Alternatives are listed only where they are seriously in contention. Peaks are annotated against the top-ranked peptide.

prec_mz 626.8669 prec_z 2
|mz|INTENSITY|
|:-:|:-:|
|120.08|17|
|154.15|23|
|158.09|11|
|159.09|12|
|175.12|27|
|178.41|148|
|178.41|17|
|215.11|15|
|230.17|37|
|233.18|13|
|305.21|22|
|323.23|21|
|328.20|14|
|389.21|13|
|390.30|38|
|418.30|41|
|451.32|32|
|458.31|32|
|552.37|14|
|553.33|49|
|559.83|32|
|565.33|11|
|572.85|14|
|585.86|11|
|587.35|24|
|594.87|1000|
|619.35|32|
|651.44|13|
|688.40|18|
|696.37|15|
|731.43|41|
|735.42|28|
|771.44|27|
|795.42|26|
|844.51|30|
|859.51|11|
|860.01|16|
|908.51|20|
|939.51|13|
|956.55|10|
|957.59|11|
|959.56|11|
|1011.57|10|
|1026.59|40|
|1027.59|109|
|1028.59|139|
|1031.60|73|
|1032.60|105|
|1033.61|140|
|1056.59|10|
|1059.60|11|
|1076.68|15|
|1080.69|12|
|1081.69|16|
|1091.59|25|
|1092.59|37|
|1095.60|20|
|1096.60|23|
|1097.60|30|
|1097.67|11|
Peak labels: 175.12 = y1 +R, 458.31 = y4 +ILG, 587.35 = y5 +E, 688.40 = y6 +T, 418.30 = b1 +[TMTpro]-L, 565.33 = b2 +M[Oxidation], 795.42 = b4 +TE, 908.51 = b5 +I, 158.09 = y1-17, 215.11 = y2-17, 328.20 = y3-17, 771.44 = y7-64, 731.43 = b4-64, 844.51 = b5-64, 957.59 = b6-64, 390.30 = a1, 594.87 = parent-64^2, 305.21 = cleaved tag
Suggested sequence: [TMTpro]-LM[Oxidation]TEILGR
Reliability: 90%
Other contenders: none in contention
Mods: a TMTpro tag on the N-terminus and oxidation on M2
Elemental formula: C48[13C]7H98N12[15N]2O16S
Monoisotopic mass: 1251.7181 Da
Mass error: +0.9 ppm
Matched intensity: 50%
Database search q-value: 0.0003
Protein: Cleavage and polyadenylation specificity factor subunit 5 (NUDT21, O43809)
Position in protein: 124-131
Organism: Homo sapiens
Neutral mass: 1251.719 Da
Stretches of unproven order: L6-G7

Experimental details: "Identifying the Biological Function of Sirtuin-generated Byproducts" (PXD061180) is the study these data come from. The specimen is from Homo sapiens. Recorded for this sample: strain: HCT116; material: cell lysate; extract: soluble fraction after 48-58 °C heat gradient; multiplexed treatments: water control, O-acetyl-ADP-ribose, ADP-ribose, nicotinamide, NAD, AMP (1 mM each). Protein digestion was performed with trypsin. Instrument and fragmentation method: Orbitrap Fusion Lumos, HCD.